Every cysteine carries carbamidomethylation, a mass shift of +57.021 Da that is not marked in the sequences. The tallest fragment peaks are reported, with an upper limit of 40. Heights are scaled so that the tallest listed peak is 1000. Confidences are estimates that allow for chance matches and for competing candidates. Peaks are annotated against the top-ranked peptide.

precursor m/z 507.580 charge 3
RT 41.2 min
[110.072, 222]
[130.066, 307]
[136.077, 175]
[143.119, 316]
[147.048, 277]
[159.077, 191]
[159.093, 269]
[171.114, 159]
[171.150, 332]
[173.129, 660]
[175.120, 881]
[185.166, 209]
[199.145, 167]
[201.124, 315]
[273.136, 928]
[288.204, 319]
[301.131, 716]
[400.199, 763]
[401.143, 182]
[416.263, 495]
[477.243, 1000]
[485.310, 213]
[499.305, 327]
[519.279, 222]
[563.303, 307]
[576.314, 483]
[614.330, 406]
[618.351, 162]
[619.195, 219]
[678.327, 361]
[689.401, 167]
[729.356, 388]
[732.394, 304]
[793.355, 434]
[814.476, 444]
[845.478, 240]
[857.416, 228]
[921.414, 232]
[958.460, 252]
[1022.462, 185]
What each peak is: y1 (175.120); y2 (288.204); y3 (416.263); y4 (563.303); y5 (678.327); y6 (793.355); y8 (921.414); y9 (1022.462); b2 (301.131); b3 (400.199); y4-CH4SO (499.305); y5-CH4SO (614.330); y6-CH4SO (729.356); y8-CH4SO (857.416); y9-CH4SO (958.460); a2 (273.136); internal TG (159.077); internal VV-CO (171.150); internal VT-CO (173.129); internal VV (199.145); internal VT (201.124); Imm-W (159.093)
First choice: NWVVTGADDM[Oxidation]QIR
Est. probability: 99%
Modified residues: oxidation on M10
Backbone bonds with an ion: 10 of 12
Protein's organism: Homo sapiens
Neutral mass: 1519.718 Da
Order not shown by the fragments: N1-W2, G6-A7

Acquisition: The sample was taken from Homo sapiens. Protein cleavage by trypsin. Precursors were fragmented using HCD.